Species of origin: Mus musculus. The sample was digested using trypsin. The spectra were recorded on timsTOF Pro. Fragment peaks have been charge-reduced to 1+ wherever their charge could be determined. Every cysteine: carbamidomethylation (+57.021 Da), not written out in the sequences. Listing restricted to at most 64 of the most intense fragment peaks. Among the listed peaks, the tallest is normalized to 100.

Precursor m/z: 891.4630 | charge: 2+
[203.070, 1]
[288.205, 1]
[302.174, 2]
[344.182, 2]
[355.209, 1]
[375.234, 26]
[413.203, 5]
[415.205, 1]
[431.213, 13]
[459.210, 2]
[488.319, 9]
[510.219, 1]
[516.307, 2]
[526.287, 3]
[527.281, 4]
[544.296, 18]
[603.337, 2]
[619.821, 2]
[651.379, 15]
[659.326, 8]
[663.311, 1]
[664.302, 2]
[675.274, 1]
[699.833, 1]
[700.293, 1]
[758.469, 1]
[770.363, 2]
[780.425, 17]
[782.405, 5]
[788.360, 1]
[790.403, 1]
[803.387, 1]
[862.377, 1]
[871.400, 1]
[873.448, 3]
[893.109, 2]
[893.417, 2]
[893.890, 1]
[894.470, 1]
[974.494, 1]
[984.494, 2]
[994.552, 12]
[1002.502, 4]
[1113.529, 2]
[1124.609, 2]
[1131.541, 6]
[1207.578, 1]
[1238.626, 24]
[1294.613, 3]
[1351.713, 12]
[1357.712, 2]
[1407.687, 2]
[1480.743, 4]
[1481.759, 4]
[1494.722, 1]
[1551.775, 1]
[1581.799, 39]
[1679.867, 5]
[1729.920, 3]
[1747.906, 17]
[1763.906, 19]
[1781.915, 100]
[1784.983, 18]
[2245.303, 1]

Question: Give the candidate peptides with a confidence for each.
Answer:
* TVTEIDEK[hydroxyisobutyryl]EYISLR [fairly confident]

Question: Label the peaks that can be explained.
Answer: {"288.205": "y2", "302.174": "b3", "344.182": "internal-EK[hydroxyisobutyryl]", "375.234": "y3", "413.203": "b4-H2O", "431.213": "b4", "459.210": "internal-DEK[hydroxyisobutyryl]", "488.319": "y4", "526.287": "b5-H2O", "544.296": "b5", "619.821": "y9²⁺", "651.379": "y5", "659.326": "b6", "770.363": "b7-H2O", "780.425": "y6", "782.405": "y12-H2O²⁺", "788.360": "b7", "984.494": "b8-H2O", "994.552": "y7", "1002.502": "b8", "1113.529": "b9-H2O", "1131.541": "b9", "1238.626": "y9", "1294.613": "b10", "1351.713": "y10", "1407.687": "b11", "1480.743": "y11", "1481.759": "y11 iso1", "1494.722": "b12", "1581.799": "y12", "1781.915": "parent"}

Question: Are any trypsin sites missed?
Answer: Zero missed sites.

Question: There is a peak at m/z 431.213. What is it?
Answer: The annotation at m/z 431.213 is b4, which stands for the first 4 residues (TVTE), charge 1+.

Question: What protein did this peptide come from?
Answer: Proteasome activator complex subunit 3 (Psme3, P61290), residues 205 to 218.

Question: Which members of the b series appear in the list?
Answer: b3, b4, b5, b6, b7, b8, b9, b10, b11 and b12.